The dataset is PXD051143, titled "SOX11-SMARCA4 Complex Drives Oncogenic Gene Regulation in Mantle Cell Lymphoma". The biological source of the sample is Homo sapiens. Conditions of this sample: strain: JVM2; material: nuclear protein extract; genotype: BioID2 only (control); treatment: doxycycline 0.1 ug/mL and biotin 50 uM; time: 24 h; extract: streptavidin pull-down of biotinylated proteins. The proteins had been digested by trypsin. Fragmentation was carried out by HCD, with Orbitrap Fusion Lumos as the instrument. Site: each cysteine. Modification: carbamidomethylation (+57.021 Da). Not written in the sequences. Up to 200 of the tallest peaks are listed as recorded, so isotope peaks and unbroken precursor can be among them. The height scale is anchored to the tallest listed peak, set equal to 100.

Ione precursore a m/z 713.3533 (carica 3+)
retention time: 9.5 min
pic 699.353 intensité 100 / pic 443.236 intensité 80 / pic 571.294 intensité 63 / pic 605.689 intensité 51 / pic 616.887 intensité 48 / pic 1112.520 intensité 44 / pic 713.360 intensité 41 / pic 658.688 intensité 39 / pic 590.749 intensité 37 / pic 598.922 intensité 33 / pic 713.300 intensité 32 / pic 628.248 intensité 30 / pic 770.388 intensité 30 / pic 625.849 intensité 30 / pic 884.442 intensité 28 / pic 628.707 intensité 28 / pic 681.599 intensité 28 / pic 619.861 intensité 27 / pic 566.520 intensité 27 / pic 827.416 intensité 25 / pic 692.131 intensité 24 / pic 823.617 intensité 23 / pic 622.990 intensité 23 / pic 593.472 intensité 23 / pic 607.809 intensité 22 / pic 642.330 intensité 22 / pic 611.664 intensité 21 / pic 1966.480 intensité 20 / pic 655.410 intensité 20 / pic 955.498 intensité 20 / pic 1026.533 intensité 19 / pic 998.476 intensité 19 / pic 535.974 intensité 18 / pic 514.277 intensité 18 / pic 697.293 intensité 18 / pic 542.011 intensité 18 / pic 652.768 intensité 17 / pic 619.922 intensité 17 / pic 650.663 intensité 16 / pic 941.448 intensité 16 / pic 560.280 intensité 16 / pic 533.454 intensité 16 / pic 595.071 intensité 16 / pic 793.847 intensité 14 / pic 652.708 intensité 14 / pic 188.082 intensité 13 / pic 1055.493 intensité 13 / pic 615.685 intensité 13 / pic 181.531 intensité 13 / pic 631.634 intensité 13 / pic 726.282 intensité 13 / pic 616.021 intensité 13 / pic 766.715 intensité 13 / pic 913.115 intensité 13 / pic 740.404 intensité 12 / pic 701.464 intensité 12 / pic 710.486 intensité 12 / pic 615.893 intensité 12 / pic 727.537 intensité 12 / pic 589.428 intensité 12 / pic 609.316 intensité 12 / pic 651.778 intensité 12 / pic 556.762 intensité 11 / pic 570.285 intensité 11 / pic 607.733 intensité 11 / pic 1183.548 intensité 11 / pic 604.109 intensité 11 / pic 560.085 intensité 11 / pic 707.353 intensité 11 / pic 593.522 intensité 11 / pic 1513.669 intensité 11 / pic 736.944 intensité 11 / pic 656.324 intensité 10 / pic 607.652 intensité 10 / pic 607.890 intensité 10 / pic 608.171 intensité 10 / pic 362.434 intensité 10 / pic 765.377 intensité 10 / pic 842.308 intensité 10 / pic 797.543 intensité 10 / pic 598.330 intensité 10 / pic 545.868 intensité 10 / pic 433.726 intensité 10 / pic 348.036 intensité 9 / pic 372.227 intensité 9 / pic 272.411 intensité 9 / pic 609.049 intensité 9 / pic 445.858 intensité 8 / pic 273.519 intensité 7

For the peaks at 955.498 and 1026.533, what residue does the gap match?
The gap is 71.035, which matches alanine (A), residue mass 71.037.

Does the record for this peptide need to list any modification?
No, there is none to report.

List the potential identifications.
GKGAAAAAAASGAAGGGGGGAGAGAPGGGR
Match probability: 99%

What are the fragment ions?
433.726: b12-H2O++, 443.236: y5+, 514.277: y6+, 556.762: y16++, 571.294: y7+, 598.330: b8+, 642.330: y8+, 656.324: b19++, 699.353: y9+, 707.353: parent-H2O+++, 740.404: b10+, 770.388: y10+, 827.416: y11+, 941.448: y13+, 955.498: b13+, 998.476: y14+, 1026.533: b14+, 1055.493: y15+, 1112.520: y16+, 1183.548: y17+

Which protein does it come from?
Integrator complex subunit 3 (INTS3, Q68E01), residues 6 to 35.

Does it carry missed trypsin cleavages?
n = 1; after K2.

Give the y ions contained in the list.
y5, y6, y7, y8, y9, y10, y11, y13, y14, y15, y16 and y17.